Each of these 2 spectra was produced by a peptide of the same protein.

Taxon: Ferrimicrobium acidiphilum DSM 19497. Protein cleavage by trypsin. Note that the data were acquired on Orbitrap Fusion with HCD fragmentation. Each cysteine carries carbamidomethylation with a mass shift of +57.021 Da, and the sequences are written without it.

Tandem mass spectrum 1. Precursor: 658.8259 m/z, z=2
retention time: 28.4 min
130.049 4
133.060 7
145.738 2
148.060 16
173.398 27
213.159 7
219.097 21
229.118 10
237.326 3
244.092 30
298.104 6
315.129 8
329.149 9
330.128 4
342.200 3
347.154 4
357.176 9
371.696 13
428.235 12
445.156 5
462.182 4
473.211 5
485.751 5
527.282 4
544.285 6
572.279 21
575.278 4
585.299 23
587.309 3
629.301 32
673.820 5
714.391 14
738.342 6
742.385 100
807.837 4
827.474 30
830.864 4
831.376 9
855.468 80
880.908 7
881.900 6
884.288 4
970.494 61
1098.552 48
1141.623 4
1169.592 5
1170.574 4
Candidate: RGDGSVGLIDQAE (99%)
Matched peaks:
- 148.06: y1
- 219.10: y2
- 347.15: y3
- 462.18: y4
- 473.21: b5
- 572.28: b6
- 629.30: b7
- 742.39: b8
- 371.70: b8^2+
- 855.47: b9
- 428.24: b9^2+
- 970.49: b10
- 485.75: b10^2+
- 1098.55: b11
- 1169.59: b12
- 585.30: b12^2+
- 130.05: y1-H2O
- 329.15: y3-H2O
- 330.13: y3-NH3
- 445.16: y4-NH3
- 544.29: a6
- 714.39: a8
- 827.47: a9
- 229.12: int. ID
- 244.09: int. DQ
- 315.13: int. DQA
- 342.20: int. LID
- 357.18: int. IDQ

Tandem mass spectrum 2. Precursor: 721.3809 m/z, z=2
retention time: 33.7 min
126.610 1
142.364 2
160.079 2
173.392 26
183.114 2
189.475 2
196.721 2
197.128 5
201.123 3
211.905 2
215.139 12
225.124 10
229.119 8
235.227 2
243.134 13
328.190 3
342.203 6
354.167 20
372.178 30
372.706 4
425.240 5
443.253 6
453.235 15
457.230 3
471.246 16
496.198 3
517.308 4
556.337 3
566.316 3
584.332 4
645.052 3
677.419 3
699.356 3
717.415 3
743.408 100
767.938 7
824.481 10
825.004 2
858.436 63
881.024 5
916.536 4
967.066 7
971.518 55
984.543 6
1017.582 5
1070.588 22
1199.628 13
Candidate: ELEVLDPETAAVR (99%)
Matched peaks:
- 517.31: y5
- 743.41: y7
- 858.44: y8
- 971.52: y9
- 1070.59: y10
- 1199.63: y11
- 243.13: b2
- 372.18: b3
- 471.25: b4
- 584.33: b5
- 699.36: b6
- 225.12: b2-H2O
- 354.17: b3-H2O
- 453.24: b4-H2O
- 566.32: b5-H2O
- 215.14: a2
- 443.25: a4
- 556.34: a5
- 201.12: int. EV-CO
- 229.12: int. EV
- 328.19: int. VLD
- 342.20: int. LEV
- 425.24: int. VLDP
- 457.23: int. EVLD

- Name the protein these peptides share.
  Ribosome hibernation promoting factor (hpf, A0A0D8FUW9).

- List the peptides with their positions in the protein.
  ELEVLDPETAAVR (129-141), RGDGSVGLIDQAE (166-178).

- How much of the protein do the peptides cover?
  Coverage 14% (26/183 residues).